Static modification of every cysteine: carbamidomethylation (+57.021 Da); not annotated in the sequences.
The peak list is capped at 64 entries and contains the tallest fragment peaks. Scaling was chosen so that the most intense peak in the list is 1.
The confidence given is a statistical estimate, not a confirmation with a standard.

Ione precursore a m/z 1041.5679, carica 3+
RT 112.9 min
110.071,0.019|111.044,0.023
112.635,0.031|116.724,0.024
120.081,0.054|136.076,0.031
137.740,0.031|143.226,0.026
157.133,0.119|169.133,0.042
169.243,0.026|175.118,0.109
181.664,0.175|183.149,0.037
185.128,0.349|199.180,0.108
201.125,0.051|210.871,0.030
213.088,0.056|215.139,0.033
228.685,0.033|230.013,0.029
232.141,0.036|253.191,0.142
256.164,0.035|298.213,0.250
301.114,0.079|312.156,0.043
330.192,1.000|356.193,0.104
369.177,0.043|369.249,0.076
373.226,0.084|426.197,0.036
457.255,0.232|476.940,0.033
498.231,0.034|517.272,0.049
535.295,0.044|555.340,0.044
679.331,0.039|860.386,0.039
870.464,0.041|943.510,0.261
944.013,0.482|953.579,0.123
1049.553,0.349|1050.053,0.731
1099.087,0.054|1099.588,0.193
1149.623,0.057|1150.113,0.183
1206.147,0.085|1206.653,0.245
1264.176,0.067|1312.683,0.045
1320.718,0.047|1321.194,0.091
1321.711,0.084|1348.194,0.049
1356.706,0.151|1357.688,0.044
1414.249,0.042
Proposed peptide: IALIANDLTVPDFSN[+0.9840]AEVERPLAVSLPTR [high]
Mods: deamidation on N15; Molecular formula: C139H228N36O45; Calculated mass: 3121.6659 Da; Precursor error: +5.1 ppm; Intensity explained: 51%; Cleavages seen: 15 of 28; Source protein: DNA polymerase III subunit alpha (dnaE1, P9WNT7); Protein's organism: Mycobacterium tuberculosis; Residues whose order the peaks leave open: I1-A2, P11-D12, S14-E19, P21-L26, P27-T28
Peaks accounted for:
110.071,0.019 [none]|111.044,0.023 [none]
112.635,0.031 [none]|116.724,0.024 [none]
120.081,0.054 [immonium F]|136.076,0.031 [none]
137.740,0.031 [none]|143.226,0.026 [none]
157.133,0.119 [a2]|169.133,0.042 [none]
169.243,0.026 [none]|175.118,0.109 [y1]
181.664,0.175 [none]|183.149,0.037 [none]
185.128,0.349 [b2]|199.180,0.108 [none]
201.125,0.051 [internal TV]|210.871,0.030 [none]
213.088,0.056 [internal PD]|215.139,0.033 [internal LT]
228.685,0.033 [none]|230.013,0.029 [none]
232.141,0.036 [none]|253.191,0.142 [none]
256.164,0.035 [none]|298.213,0.250 [b3]
301.114,0.079 [none]|312.156,0.043 [internal VPD]
330.192,1.000 [none]|356.193,0.104 [y3-NH3]
369.177,0.043 [none]|369.249,0.076 [none]
373.226,0.084 [y3]|426.197,0.036 [none]
457.255,0.232 [none]|476.940,0.033 [none]
498.231,0.034 [none]|517.272,0.049 [none]
535.295,0.044 [none]|555.340,0.044 [y10^2]
679.331,0.039 [none]|860.386,0.039 [none]
870.464,0.041 [y16^2]|943.510,0.261 [none]
944.013,0.482 [y17^2]|953.579,0.123 [y9]
1049.553,0.349 [none]|1050.053,0.731 [y19^2]
1099.087,0.054 [none]|1099.588,0.193 [y20^2]
1149.623,0.057 [none]|1150.113,0.183 [y21^2]
1206.147,0.085 [none]|1206.653,0.245 [y22^2]
1264.176,0.067 [y23^2]|1312.683,0.045 [y24-NH3^2]
1320.718,0.047 [none]|1321.194,0.091 [y24^2]
1321.711,0.084 [none]|1348.194,0.049 [y25-NH3^2]
1356.706,0.151 [y25^2]|1357.688,0.044 [none]
1414.249,0.042 [none]

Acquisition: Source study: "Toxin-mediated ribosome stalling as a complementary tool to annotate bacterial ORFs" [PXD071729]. Species: Mycobacterium tuberculosis H37Rv. Cultures induced with anhydrotetracycline 36 h, labelled with azidohomoalanine 12 h; newly synthesized proteins captured on alkyne click-chemistry resin, on-column trypsin digestion; label-free LC-MS/MS on Orbitrap Eclipse. Proteolysis was carried out with trypsin. The peptides were measured on Orbitrap Eclipse.